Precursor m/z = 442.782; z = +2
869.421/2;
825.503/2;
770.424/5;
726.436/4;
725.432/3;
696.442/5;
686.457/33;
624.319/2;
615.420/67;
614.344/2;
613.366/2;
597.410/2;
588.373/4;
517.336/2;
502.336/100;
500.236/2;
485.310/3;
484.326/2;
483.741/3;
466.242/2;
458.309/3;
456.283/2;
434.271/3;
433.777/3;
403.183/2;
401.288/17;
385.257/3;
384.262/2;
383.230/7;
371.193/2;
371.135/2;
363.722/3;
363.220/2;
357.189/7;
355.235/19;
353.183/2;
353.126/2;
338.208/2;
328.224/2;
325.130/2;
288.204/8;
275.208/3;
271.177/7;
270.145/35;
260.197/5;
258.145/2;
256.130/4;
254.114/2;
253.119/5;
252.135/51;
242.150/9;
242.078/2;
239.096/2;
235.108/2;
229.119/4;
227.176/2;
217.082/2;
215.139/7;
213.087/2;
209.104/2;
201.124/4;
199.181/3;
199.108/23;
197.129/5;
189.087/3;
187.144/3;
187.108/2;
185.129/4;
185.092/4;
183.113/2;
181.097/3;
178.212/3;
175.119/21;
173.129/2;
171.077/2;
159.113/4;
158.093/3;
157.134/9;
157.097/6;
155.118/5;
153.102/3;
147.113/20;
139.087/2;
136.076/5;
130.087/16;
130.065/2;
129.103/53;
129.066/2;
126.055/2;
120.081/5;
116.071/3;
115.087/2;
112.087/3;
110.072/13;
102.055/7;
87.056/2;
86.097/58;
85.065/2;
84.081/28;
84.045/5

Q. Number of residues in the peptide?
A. Residue count: 7.

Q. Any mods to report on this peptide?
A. Yes, as follows: acetylation on the N-terminus.

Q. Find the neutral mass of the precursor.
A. First m/z − 1.00728, then × 2: 883.549 Da.

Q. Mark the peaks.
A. imm(L/I) 86.097; imm(N) 87.056; imm(R-NH3) 112.087; y1-NH3 158.093; y1 175.119; internal LT-CO 187.144; internal LT-H2O 197.129; internal LL-CO 199.181; internal LT 215.139; internal LL 227.176; a2 242.150; b2-H2O 252.135; b2-NH3 253.119; b2 270.145; y2-NH3 271.177; y2 288.204; internal LLT 328.224; a3 355.235; b3 383.230; precursor-H2O^2 433.777; precursor-NH3^2 434.271; y4-H2O 484.326; y4-NH3 485.310; y4 502.336; y5-H2O 597.410; y5 615.420

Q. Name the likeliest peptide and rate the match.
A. (+42.01)-LNLLTLR, high; alternatively (+42.01)-LNLTLLR, very low
Two adjacent residues could be the other way round.

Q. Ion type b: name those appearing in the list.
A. b2 and b3.

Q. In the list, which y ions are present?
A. y1, y2, y4 and y5.

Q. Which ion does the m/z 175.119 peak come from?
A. m/z: 175.119 | Ion: y1 | Description: the last residue (R), charge 1+

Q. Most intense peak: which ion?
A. The m/z 502.336 peak is y4, meaning the last 4 residues (LTLR), charge 1+.